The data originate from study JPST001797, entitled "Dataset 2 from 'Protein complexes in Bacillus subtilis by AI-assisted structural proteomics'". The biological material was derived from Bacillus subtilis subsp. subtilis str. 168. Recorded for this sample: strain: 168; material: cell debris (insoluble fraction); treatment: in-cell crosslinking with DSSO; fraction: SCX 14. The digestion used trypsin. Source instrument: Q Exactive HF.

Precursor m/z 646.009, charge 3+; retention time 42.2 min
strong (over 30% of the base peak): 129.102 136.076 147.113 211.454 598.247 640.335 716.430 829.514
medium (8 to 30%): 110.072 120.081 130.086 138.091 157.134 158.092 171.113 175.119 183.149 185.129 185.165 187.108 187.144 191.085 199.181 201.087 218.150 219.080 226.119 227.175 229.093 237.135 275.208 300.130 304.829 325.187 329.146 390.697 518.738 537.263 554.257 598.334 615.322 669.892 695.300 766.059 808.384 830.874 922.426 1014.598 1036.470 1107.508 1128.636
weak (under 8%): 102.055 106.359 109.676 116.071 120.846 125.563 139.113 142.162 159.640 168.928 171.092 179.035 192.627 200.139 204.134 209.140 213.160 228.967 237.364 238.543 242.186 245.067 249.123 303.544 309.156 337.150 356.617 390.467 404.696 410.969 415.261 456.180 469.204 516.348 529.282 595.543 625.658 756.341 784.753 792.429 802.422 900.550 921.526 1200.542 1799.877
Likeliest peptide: (-17.03)-QNKDEPINNALAEQLKK, 0.99
Calculated monoisotopic mass: 1935.0062 Da
Share of listed intensity explained: 47%
Bonds covered: 11 of 16
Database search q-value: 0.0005
Order not fixed by the main ion series: Q1-D4, A12-E13, Q14-L15
Assignments:
ion	m/z
E immonium	102.055
y1-H2O	129.102
y1-NH3	130.086
y1	147.113
y2	275.208
int NNA	300.130
int PIN	325.187
int AEQ	329.146
b3-NH3	337.150
b7++	404.696
y7++	415.261
b4	469.204
y4	516.348
b9++	518.738
b10++	554.257
b5	598.247
p-NH3+++	640.335
y12++	669.892
b6	695.300
y6	716.430
b7	808.384
y7	829.514
y8	900.550
b8	922.426
y9	1014.598
b9	1036.470
b10	1107.508
y10	1128.636